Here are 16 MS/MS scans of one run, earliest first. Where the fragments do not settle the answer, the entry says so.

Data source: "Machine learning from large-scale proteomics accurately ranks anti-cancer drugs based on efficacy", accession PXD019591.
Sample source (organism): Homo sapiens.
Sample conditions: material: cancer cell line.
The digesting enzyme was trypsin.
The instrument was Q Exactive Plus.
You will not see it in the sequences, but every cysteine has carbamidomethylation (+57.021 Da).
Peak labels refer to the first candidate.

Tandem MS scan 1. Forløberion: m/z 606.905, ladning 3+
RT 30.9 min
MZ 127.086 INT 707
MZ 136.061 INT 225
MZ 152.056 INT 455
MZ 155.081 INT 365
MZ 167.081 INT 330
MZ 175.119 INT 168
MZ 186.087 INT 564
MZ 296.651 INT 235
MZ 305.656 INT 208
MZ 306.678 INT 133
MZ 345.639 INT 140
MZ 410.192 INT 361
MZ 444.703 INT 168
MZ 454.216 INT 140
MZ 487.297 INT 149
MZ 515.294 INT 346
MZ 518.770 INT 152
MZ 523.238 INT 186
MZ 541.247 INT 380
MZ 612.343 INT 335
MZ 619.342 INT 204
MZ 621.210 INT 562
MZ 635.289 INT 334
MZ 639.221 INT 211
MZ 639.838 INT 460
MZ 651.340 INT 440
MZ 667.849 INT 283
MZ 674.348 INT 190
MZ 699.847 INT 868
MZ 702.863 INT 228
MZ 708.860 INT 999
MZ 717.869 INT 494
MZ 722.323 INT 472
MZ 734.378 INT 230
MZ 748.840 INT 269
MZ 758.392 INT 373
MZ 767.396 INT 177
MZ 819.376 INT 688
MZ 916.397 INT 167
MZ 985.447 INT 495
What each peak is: y1 175.119, y7++ 410.192, y8-H3PO4++ 444.703, b4-H3PO4 454.216, b5-H3PO4 541.247, b5-H2O 621.210, y5 635.289, b5 639.221, y6 722.323, y7 819.376, y9-H3PO4 985.447
Assignment: RNS[+79.9663]NSPPS[+79.9663]PSSMNQR (90%) or RNSNS[+79.9663]PPS[+79.9663]PSSMNQR (5%)
These differ only in where the modification sits.
Explained intensity: 29%

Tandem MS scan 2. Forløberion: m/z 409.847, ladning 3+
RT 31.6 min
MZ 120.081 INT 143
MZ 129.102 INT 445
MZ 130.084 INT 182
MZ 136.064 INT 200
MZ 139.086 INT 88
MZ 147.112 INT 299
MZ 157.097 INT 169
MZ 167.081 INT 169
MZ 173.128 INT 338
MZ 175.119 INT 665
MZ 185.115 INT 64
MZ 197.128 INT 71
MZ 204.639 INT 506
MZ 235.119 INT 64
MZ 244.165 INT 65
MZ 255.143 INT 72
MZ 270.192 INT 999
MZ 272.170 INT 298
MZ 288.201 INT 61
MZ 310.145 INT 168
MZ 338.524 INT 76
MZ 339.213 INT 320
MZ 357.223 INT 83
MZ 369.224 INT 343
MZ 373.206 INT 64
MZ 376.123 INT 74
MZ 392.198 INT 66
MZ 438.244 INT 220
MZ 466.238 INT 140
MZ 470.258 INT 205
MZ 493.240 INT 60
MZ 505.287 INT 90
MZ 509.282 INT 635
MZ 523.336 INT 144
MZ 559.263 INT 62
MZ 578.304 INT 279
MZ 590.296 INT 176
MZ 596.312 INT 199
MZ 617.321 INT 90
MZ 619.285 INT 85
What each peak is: y1 175.119, y3++ 185.115, y2-NH3 255.143, b2 270.192, y2 272.170, b3-H3PO4 339.213, y3 369.224, y4-H3PO4 438.244, y5-H3PO4 509.282, y6-H3PO4 596.312
Assignment: RLS[+79.9663]PSAS[+79.9663]PPR (80%) or RLSPS[+79.9663]AS[+79.9663]PPR (20%)
These differ only in where the modification sits.

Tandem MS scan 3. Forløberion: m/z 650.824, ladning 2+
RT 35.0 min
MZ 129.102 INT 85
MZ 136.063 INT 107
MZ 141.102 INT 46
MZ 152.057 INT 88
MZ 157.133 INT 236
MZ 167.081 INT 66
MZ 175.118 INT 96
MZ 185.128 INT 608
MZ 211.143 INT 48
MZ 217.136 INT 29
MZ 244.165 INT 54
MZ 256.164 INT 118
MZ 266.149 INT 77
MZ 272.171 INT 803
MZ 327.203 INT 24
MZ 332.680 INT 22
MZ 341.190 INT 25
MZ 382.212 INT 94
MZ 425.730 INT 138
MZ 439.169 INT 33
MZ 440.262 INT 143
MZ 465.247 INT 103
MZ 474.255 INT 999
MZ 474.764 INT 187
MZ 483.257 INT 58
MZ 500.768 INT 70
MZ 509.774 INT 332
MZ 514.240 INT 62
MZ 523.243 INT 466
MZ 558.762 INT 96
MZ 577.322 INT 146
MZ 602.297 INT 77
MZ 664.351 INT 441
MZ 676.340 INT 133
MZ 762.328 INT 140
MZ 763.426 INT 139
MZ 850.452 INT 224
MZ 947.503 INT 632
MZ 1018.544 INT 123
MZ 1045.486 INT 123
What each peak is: a2 157.133, y1 175.118, b2 185.128, b3 256.164, y2 272.171, y6-H3PO4++ 332.680, y3-H3PO4 341.190, b8++ 382.212, y8-H3PO4++ 425.730, y3 439.169, y4-H3PO4 440.262, y9-H3PO4++ 474.255, y10-H3PO4++ 509.774, y9-H2O++ 514.240, y9++ 523.243, y10++ 558.762, y5-H3PO4 577.322, y6-H3PO4 664.351, y6 762.328, y7-H3PO4 763.426, y8-H3PO4 850.452, y9-H3PO4 947.503, y10-H3PO4 1018.544, y9 1045.486
Assignment: LAAPSVSHVS[+79.9663]PR (99%)
Explained intensity: 83%

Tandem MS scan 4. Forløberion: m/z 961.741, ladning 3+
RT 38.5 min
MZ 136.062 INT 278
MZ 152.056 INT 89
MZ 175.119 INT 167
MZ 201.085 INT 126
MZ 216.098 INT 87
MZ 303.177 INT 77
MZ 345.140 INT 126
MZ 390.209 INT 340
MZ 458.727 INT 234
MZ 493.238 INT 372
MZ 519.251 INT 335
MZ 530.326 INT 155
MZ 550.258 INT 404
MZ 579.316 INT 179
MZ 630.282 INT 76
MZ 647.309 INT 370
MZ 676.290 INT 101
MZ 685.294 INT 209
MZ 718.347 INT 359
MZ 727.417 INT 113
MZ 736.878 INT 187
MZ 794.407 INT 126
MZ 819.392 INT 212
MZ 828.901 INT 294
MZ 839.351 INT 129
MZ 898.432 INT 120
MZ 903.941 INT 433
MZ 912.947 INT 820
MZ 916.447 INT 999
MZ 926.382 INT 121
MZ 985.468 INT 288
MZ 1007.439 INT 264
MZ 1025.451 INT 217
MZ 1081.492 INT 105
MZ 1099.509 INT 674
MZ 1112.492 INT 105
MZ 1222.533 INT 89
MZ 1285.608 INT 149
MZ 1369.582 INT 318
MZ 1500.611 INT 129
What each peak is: y1 175.119, b2 201.085, int. SQ 216.098, y2 303.177, int. SQE 345.140, y3 390.209, y8++ 458.727, y9-H3PO4++ 493.238, y4 519.251, y10-H3PO4++ 550.258, y5-NH3 630.282, y5 647.309, b13-H2O++ 676.290, b13++ 685.294, y6 718.347, y7 819.392, b8 839.351, y8-H2O 898.432, y8 916.447, b9 926.382, y9-H3PO4 985.468, b10-H2O 1007.439, b10 1025.451, y10-H3PO4 1099.509, b11 1112.492, b12-H2O 1222.533, y12-H3PO4 1285.608, b13 1369.582, b14 1500.611
Assignment: AETEEAAHSVSQEMSVNS[+79.9663]PTAQESQR (99%)
Explained intensity: 72%

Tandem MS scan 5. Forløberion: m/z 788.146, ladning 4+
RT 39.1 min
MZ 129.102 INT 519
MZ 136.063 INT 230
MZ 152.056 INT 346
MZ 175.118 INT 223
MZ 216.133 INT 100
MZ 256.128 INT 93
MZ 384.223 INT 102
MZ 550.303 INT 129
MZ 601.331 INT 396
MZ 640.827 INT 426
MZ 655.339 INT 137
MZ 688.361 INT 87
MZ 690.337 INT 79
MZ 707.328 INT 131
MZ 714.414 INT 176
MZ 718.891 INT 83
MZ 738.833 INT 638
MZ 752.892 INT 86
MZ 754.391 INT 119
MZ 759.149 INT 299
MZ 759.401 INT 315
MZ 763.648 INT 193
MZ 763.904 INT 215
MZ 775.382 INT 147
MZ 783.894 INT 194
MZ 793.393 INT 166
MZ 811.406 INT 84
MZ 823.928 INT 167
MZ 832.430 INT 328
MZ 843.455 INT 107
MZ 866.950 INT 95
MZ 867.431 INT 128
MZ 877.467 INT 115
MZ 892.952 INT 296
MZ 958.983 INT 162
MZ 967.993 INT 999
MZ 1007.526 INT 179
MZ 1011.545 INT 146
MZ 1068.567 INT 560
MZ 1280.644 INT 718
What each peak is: y1 175.118, int. SK 216.133, int. PAS 256.128, int. PASK 384.223, y5 601.331, y12++ 640.827, y6 714.414, precursor-H3PO4++++ 763.648, precursor-H3PO4++++ isotope 763.904, b8-H2O 793.393, b8 811.406, y16-NH3++ 823.928, y16++ 832.430, y7 843.455, y17-H3PO4++ 866.950, y19-H3PO4++ 958.983, b10 1007.526, y9 1011.545, y10 1068.567, y12 1280.644
Assignment: QGRPSPTSPVKPSS[+79.9663]PASKPDGPAELPLTDR (80%) or QGRPSPTSPVKPS[+79.9663]SPASKPDGPAELPLTDR (5%)
These differ only in where the modification sits.

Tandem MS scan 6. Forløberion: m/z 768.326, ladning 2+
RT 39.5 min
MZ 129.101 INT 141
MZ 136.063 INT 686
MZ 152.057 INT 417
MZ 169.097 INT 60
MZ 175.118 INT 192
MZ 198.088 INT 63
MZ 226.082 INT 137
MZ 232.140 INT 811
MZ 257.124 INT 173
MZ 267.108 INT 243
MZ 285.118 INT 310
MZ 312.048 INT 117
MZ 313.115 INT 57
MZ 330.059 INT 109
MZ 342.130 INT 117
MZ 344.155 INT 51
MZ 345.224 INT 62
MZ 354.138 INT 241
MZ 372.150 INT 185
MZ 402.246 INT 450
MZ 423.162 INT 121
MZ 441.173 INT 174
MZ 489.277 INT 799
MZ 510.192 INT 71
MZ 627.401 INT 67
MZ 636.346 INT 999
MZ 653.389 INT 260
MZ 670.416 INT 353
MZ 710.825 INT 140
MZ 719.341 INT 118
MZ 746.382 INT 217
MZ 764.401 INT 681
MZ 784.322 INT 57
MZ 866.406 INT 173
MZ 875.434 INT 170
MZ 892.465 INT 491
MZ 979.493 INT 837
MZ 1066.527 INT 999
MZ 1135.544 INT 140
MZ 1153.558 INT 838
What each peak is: y1 175.118, y2 232.140, int. QQ 257.124, b3-H3PO4 285.118, int. SQQ 344.155, y3 345.224, b4-H3PO4 372.150, y4 402.246, y5 489.277, y6 636.346, precursor-H3PO4++ 719.341, y7 764.401, y8-NH3 875.434, y8 892.465, y9 979.493, y10 1066.527, y11-H2O 1135.544, y11 1153.558
Assignment: SS[+79.9663]QSSSQQFSGIGR (70%) or S[+79.9663]SQSSSQQFSGIGR (25%)
These differ only in where the modification sits.

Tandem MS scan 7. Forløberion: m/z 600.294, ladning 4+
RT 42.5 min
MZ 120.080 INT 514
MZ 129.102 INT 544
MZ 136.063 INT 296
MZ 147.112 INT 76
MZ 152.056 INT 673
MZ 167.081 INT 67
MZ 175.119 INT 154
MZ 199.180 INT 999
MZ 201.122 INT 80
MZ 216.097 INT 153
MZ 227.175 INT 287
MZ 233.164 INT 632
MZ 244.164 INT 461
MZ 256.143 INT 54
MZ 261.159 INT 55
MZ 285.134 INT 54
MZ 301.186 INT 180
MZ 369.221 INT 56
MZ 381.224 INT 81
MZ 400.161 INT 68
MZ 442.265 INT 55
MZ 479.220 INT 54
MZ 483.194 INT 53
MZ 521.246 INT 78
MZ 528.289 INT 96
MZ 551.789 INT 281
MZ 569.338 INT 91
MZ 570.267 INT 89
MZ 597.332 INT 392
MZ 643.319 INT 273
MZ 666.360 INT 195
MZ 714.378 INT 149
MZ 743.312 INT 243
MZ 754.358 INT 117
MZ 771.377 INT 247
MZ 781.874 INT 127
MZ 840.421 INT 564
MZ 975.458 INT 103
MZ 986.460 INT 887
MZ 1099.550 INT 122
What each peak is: imm. F 120.080, y1-H2O 129.102, y1 147.112, a2 199.180, int. IS 201.122, int. SQ 216.097, b2 227.175, y2 244.164, int. FH 285.134, y3 381.224, int. DFH 400.161, y4 528.289, b11-H2O++ 570.267, y5 643.319, y6-NH3 754.358, y6 771.377, y8 986.460, y9 1099.550
Assignment: IILNSHS[+79.9663]PAGSAAISQQDFHPK (60%) or IILNSHSPAGS[+79.9663]AAISQQDFHPK (15%) or IILNS[+79.9663]HSPAGSAAISQQDFHPK (10%)
These differ only in where the modification sits.

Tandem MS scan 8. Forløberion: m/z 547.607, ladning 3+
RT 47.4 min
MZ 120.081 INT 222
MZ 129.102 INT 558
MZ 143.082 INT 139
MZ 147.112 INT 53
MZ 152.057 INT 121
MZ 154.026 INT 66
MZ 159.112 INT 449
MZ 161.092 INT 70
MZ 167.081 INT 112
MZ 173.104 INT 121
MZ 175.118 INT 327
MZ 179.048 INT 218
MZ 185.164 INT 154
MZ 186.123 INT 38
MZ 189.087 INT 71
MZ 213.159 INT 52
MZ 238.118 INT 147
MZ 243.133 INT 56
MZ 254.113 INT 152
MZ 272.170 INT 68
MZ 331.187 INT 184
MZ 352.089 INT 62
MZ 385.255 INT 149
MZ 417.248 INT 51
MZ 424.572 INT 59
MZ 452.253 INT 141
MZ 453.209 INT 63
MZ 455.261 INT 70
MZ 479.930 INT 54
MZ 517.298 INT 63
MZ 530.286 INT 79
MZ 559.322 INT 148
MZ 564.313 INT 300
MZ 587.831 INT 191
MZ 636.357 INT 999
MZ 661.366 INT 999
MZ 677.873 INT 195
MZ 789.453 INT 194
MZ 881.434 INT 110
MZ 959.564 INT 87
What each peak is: imm. F 120.081, a2 161.092, y1 175.118, b2 189.087, int. LE 243.133, y5++ 331.187, b3-H2O 352.089, y3 417.248, y12+++ 424.572, y10++ 559.322, y4 564.313, y11++ 587.831, y12++ 636.357, y5 661.366, y13-H3PO4++ 677.873, y6 789.453, y8 959.564
Assignment: STT[+79.9663]PGGTGIKPFLER (98%)
Explained intensity: 57%

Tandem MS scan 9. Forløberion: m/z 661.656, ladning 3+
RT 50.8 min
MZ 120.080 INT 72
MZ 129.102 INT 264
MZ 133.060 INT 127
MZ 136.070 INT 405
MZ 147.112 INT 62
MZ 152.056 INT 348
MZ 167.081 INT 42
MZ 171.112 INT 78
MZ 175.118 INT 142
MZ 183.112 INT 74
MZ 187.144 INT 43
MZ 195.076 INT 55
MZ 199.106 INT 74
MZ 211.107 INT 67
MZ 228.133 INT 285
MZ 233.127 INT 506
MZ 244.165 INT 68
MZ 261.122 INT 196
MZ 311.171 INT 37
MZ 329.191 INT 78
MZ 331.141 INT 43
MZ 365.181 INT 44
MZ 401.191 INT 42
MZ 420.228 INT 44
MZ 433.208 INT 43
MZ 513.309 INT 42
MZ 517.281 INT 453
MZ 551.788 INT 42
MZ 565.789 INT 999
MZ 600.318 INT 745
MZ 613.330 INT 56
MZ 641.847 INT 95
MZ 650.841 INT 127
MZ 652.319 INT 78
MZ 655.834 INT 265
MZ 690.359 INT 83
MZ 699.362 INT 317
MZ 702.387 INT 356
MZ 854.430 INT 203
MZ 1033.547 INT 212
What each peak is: y1 175.118, b2-NH3 211.107, b2 228.133, y3 329.191, y7++ 420.228, y9++ 517.281, y10-H3PO4++ 551.788, y11-H3PO4++ 600.318, y12-H3PO4++ 650.841, y13-H3PO4++ 699.362, y6 702.387, y9 1033.547
Assignment: LNPYPTPS[+79.9663]PPHPLYPGR (99%)
Explained intensity: 39%

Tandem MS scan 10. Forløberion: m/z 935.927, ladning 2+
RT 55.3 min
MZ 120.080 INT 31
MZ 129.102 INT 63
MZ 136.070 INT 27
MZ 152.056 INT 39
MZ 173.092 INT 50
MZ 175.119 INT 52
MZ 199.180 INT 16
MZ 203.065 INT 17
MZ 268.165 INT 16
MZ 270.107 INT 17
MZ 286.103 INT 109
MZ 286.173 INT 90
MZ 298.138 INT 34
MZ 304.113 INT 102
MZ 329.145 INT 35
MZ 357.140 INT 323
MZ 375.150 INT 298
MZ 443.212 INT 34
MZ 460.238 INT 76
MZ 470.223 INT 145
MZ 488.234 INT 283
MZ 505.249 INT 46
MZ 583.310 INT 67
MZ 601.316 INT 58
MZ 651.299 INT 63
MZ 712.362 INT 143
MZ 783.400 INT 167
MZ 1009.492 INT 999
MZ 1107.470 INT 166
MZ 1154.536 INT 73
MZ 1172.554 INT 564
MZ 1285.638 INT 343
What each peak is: int. TA 173.092, y1 175.119, b2 203.065, int. TAI-H2O 268.165, b3-H2O 286.103, int. TAI 286.173, int. PEA 298.138, b3 304.113, b4-H2O 357.140, b4 375.150, a5 460.238, b5-H2O 470.223, b5 488.234, y9-H3PO4++ 505.249, b6-H2O 583.310, b6 601.316, y6-H3PO4 712.362, y7-H3PO4 783.400, y9-H3PO4 1009.492, y9 1107.470, y10-H3PO4 1172.554, y11-H3PO4 1285.638
Assignment: SDTAIIYPEAPEELS[+79.9663]R (99%)
Explained intensity: 91%

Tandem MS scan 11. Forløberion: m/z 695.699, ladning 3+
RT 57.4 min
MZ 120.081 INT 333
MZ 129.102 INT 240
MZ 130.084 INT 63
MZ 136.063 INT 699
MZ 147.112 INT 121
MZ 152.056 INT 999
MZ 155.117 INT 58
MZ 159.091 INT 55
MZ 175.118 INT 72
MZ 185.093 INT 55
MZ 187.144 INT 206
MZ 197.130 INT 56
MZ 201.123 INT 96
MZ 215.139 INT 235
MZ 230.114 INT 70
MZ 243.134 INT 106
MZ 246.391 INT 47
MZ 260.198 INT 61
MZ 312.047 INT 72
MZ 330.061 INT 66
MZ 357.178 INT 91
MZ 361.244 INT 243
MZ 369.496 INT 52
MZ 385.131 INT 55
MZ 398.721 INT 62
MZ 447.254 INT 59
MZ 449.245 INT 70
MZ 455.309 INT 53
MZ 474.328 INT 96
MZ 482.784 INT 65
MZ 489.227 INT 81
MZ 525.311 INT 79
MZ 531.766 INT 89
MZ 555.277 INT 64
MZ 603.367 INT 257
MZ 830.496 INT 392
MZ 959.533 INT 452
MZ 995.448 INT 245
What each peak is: y1-H2O 129.102, y1-NH3 130.084, y1 147.112, y2 260.198, int. IEN 357.178, y3 361.244, y4 474.328, b5-H3PO4 525.311, y5 603.367, y7 830.496, y8 959.533, b9-H2O 995.448
Assignment: VSRLS[+79.9663]TSTTIENIEITIK (30%) or VS[+79.9663]RLSTSTTIENIEITIK (25%) or VSRLSTS[+79.9663]TTIENIEITIK (20%) or VSRLST[+79.9663]STTIENIEITIK (10%)
These differ only in where the modification sits.

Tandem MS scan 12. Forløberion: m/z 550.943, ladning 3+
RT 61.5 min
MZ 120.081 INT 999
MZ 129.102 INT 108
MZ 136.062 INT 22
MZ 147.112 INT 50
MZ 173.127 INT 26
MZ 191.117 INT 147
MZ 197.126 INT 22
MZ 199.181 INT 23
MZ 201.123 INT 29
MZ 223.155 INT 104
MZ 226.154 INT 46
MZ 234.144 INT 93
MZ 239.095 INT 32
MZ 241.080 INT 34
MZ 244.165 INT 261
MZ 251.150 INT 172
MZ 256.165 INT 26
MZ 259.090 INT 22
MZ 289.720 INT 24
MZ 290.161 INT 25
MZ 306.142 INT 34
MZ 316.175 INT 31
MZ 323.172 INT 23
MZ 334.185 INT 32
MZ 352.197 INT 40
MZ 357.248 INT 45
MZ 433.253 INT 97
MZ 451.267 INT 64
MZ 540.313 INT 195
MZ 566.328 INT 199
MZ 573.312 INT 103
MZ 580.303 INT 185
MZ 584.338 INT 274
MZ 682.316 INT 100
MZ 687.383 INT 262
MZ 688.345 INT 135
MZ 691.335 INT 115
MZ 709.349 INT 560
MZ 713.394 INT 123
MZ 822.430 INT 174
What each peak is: imm. F 120.081, y1-H2O 129.102, y1 147.112, int. TV-CO 173.127, int. TV 201.123, a2 223.155, y2-H2O 226.154, int. EE-H2O 241.080, y2 244.165, b2 251.150, int. EE 259.090, int. FGT 306.142, b3-H2O 334.185, b3 352.197, y3 357.248, b4-H2O 433.253, b4 451.267, b5 580.303, y6-H3PO4 584.338, y6 682.316, b6-H2O 691.335, b6 709.349, b7 822.430
Assignment: HLTVEELFGTS[+79.9663]LPK (65%) or HLTVEELFGT[+79.9663]SLPK (35%)
These differ only in where the modification sits.

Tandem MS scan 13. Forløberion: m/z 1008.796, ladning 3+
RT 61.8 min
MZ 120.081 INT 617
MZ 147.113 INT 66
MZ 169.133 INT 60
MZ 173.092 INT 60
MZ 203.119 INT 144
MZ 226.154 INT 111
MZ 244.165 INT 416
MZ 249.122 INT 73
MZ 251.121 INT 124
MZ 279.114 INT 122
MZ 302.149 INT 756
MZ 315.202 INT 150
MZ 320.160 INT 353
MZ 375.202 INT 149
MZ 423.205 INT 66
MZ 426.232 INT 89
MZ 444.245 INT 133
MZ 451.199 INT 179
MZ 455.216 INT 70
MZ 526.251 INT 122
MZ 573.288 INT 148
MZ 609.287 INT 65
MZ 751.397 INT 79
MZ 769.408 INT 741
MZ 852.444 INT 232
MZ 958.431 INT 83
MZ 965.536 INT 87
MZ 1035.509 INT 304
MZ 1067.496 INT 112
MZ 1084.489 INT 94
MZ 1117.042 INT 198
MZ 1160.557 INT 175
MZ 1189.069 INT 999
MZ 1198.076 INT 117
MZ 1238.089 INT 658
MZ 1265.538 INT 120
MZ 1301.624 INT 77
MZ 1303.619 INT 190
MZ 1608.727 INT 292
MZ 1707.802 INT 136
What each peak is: imm. F 120.081, y1 147.113, b2 173.092, y2-H2O 226.154, y2 244.165, int. TF 249.122, int. FM-CO 251.121, int. FM 279.114, b3-H2O 302.149, y3 315.202, b3 320.160, a4 423.205, y4-H2O 426.232, y4 444.245, b4 451.199, int. PVEE 455.216, int. PVEEA 526.251, y5 573.288, y7-H2O 751.397, y7 769.408, y8-H3PO4 852.444, y9-H3PO4 965.536, y18-H3PO4++ 1035.509, y19-H3PO4++ 1117.042, y20-H3PO4++ 1160.557, y21-H3PO4++ 1189.069
Assignment: ATFMVGSYGPRPEEYEFLT[+79.9663]PVEEAPK (99%)
Explained intensity: 74%

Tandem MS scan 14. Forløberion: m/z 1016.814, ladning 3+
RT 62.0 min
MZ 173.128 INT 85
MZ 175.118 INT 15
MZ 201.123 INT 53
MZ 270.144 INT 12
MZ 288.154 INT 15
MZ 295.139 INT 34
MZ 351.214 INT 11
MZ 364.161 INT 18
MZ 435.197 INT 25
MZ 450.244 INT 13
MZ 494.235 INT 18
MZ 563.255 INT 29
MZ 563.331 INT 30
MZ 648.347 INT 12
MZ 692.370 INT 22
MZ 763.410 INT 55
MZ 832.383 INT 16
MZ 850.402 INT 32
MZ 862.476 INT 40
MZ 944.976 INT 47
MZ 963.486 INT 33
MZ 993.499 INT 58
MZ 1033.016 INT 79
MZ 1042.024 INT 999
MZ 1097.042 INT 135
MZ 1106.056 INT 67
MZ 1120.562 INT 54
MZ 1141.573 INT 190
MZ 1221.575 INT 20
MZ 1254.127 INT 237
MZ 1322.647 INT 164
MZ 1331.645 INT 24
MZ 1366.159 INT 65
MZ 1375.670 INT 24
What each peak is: a2 173.128, y1 175.118, b2 201.123, b3-H2O 270.144, b3 288.154, int. PPR 351.214, y3 450.244, y4 563.331, int. PPRPAE 648.347, y5 692.370, y6 763.410, y7 862.476, y16++ 944.976, y17++ 993.499, y18-H2O++ 1033.016, y18++ 1042.024, y19-H2O++ 1097.042, y19++ 1106.056, y9 1120.562, y20++ 1141.573, y22++ 1254.127, y25-H3PO4++ 1375.670
Assignment: SLSSS[+79.9663]PQAQPPRPAELSDEEVAELFQR (80%) or SLSS[+79.9663]SPQAQPPRPAELSDEEVAELFQR (15%)
These differ only in where the modification sits.

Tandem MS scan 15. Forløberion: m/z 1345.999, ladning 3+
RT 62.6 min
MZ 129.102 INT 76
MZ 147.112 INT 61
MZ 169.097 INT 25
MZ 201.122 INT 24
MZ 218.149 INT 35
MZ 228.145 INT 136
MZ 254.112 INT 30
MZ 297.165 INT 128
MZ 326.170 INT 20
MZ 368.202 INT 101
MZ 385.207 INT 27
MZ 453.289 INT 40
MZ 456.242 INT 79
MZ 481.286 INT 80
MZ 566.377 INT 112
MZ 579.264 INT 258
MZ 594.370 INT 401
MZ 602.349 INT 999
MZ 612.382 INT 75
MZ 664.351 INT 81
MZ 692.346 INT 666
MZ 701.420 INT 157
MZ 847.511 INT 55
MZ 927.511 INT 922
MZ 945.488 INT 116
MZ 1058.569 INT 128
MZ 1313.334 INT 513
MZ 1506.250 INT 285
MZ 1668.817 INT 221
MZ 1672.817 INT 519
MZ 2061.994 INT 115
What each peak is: y1-H2O 129.102, y1 147.112, y2-NH3 201.122, y2 218.149, b2 228.145, b3-H3PO4 297.165, int. PEV 326.170, b4-H3PO4 368.202, int. PSSL 385.207, int. PSSLA 456.242, b5-H3PO4 481.286, b5 579.264, b6-H3PO4 594.370, y6 602.349, a6 664.351, b6 692.346, y7 701.420, b9-H3PO4 847.511, y9 927.511, b9 945.488, b10 1058.569, precursor-H3PO4+++ 1313.334, b28-H3PO4++ 1506.250, b31-H3PO4++ 1668.817, y31++ 1672.817, y18 2061.994
Assignment: RAS[+79.9663]AILPGVLGSETLSNEVFQESEEEKQPEVPSSLAK (90%)
Explained intensity: 96%

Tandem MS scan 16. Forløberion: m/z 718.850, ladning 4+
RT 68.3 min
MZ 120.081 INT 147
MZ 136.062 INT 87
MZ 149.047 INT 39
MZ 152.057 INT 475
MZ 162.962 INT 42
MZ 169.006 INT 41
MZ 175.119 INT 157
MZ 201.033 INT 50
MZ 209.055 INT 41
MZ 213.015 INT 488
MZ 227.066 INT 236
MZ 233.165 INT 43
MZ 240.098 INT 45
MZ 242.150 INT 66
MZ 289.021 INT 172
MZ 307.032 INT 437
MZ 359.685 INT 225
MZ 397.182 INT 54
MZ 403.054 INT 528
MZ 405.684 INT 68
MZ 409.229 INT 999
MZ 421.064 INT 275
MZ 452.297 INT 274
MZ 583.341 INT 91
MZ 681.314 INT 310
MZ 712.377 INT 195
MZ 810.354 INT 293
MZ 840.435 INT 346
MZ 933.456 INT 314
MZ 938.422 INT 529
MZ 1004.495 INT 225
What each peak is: imm. F 120.081, y1 175.119, int. LQ 242.150, y6++ 359.685, b6++ 405.684, y3 409.229, b4-H3PO4 452.297, b5-H3PO4 583.341, b5 681.314, b6-H3PO4 712.377, b6 810.354, b7-H3PO4 840.435, y8 933.456, b7 938.422, y9 1004.495
Assignment: RLS[+79.9663]LMEQVSGVEAFLQASQPPDPHR (90%)
Explained intensity: 58%